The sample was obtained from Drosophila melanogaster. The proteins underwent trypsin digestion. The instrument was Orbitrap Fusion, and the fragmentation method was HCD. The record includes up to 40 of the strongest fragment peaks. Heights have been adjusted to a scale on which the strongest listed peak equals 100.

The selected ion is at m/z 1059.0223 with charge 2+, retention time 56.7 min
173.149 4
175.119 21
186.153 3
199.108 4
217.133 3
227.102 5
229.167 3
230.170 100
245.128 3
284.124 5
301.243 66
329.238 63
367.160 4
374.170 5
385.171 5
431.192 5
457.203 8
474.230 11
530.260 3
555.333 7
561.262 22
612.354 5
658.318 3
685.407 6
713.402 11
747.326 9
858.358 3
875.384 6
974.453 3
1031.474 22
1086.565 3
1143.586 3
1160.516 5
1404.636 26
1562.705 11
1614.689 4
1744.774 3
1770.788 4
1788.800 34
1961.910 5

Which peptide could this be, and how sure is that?
(tmt)-VPEGTPFEGVQGESPSDR
P(correct): 99%

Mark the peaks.
whole tag = 230.17, a1 = 301.24, b1 = 329.24, y17 = 1788.80, y13 = 1404.64, y10 = 1031.47, y5 = 561.26, y1 = 175.12, b5 = 713.40, y15 = 1562.71, y4 = 474.23, y7 = 747.33, y4-NH3 = 457.20, b3 = 555.33, a5 = 685.41, y8 = 875.38, b4 = 612.35, internal PEGT = 385.17, y11 = 1160.52, internal PEG = 284.12, internal PFEG = 431.19, internal PFE = 374.17, internal PE = 227.10, internal TP = 199.11, y17-H2O = 1770.79, b8 = 1086.57, internal PFEGV = 530.26, b9 = 1143.59, y9 = 974.45, y8-NH3 = 858.36, internal PF = 245.13, internal PFEGVQ = 658.32, internal PF-CO = 217.13

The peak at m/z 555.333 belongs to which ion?
m/z 555.333: b3, the first 3 residues (VPE), charge 1+.